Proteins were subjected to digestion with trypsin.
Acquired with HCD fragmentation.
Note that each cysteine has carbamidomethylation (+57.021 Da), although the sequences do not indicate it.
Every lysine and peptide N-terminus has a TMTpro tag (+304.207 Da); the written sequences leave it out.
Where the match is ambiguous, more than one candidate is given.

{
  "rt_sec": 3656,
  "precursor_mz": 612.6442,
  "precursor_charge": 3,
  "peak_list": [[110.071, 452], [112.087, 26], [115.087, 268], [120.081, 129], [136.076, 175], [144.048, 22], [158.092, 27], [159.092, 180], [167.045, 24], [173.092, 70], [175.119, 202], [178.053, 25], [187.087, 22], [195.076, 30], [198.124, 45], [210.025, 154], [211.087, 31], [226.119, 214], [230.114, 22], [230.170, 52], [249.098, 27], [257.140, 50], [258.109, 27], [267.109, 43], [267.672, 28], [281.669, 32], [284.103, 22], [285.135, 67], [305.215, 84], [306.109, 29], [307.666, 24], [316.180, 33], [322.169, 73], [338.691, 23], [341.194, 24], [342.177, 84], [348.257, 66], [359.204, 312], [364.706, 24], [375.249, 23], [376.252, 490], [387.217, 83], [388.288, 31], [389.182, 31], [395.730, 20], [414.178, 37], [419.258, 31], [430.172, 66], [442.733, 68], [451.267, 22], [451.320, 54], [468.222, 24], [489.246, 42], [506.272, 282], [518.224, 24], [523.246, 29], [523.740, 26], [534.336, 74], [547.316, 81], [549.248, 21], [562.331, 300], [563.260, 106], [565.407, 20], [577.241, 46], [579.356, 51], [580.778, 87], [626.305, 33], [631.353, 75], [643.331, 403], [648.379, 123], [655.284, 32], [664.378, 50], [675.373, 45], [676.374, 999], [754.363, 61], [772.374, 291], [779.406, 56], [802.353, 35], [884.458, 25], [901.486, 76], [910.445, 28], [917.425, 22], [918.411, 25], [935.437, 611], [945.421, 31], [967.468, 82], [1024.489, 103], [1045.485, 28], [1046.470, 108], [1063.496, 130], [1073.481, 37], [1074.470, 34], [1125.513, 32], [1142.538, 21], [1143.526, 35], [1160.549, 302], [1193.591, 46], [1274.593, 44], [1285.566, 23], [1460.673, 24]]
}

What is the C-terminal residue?
Arginine [R].

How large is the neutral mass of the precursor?
In daltons, 1834.911, from (m/z − 1.00728) × 3.

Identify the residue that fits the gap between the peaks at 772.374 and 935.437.
The difference is 163.063, which corresponds to tyrosine (Y), residue mass 163.063.

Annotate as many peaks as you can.
  175.119 y1 +R
  359.204 y3 +PS
  506.272 y4 +F
  643.331 y5 +H
  322.169 y5 2+
  772.374 y6 +E
  935.437 y7 +Y
  468.222 y7 2+
  1063.496 y8 +Q
  1160.549 y9 +P
  580.778 y9 2+
  1274.593 y10 +N
  1460.673 y11 +W
  376.252 b1 +A
  562.331 b2 +W
  676.374 b3 +N
  901.486 b5 +PQ
  1193.591 b7 +YE
  158.092 y1-NH3
  341.194 y3-H2O
  342.177 y3-NH3
  489.246 y4-NH3
  626.305 y5-NH3
  754.363 y6-H2O
  917.425 y7-H2O
  918.411 y7-NH3
  1045.485 y8-H2O
  1046.470 y8-NH3
  523.246 y8-H2O 2+
  523.740 y8-NH3 2+
  1142.538 y9-H2O
  1143.526 y9-NH3
  884.458 b5-NH3
  348.257 a1
  534.336 a2
  648.379 a3
  198.124 int PQ-CO
  226.119 int PQ
  249.098 int EH-H2O
  257.140 int HF-CO
  267.109 int EH
  285.135 int HF
  389.182 int PQY
  414.178 int EHF
  430.172 int YEH
  518.224 int PQYE
  577.241 int YEHF
  655.284 int PQYEH
  802.353 int PQYEHF
  110.071 Imm-H
  112.087 Imm-R-NH3
  120.081 Imm-F
  136.076 Imm-Y
  159.092 Imm-W
  305.215 tag ion

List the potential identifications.
  AWNPQYEHFPSR	high

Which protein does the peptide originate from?
Sodium-dependent neutral amino acid transporter B(0)AT3 (Slc6a18, O88576, Mus musculus), residues 547 to 558.

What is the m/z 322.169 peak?
Ion: y5 2+. m/z: 322.169. Corresponds to the last 5 residues (HFPSR), charge 2+.

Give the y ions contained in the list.
y1, y3, y4, y5, y6, y7, y8, y9, y10 and y11.

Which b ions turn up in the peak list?
b1, b2, b3, b5 and b7.